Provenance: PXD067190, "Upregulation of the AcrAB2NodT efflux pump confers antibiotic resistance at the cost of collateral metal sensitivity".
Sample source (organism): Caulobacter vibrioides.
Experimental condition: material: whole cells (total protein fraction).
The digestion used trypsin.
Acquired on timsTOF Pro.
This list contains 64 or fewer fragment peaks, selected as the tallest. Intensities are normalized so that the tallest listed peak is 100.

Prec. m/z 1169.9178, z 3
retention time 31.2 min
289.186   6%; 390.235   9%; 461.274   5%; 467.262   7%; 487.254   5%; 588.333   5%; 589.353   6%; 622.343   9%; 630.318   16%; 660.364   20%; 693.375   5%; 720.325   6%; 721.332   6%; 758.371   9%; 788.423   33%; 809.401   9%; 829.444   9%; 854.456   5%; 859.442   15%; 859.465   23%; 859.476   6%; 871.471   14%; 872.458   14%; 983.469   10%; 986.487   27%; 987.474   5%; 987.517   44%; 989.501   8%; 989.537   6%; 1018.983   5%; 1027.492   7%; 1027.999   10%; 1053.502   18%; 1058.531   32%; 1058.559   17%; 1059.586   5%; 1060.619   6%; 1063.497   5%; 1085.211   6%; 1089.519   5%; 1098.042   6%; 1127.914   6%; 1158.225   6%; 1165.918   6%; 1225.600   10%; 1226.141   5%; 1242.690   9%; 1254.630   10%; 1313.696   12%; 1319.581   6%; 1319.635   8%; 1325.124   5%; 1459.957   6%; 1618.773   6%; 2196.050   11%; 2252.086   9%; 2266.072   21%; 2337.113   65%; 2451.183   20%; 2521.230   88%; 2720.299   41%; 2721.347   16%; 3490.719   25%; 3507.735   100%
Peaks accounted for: 289.186: y3 +AAK | 390.235: y4 +T | 461.274: y5 +A | 660.364: y7 +AQ | 788.423: y8 +Q | 859.465: y9 +A | 987.517: y10 +Q | 1058.559: y11 +A | 1242.690: y13 +AL | 1313.696: y14 +A | 467.262: b5 | 630.318: b6 +Y | 758.371: b7 +Q | 871.471: b8 +I | 986.487: b9 +D | 2266.072: b22 | 2337.113: b23 +A | 2521.230: b25 +LA | 2720.299: b27 +QA | 854.456: b8-17 | 3507.735: precursor
Proposed sequence: AGQPLYQIDPATYQAAYNSAAAALAQAQAQATAAK (confidence 0.90)
Error: -3.3 ppm | Intensity explained: 60% | Cleavages seen: 16 of 34 | Organism: Caulobacter vibrioides | Measured neutral mass: 3506.732 Da | Order not fixed by the main ion series: A1-L5, P10-A21, A29-Q30, A33-K35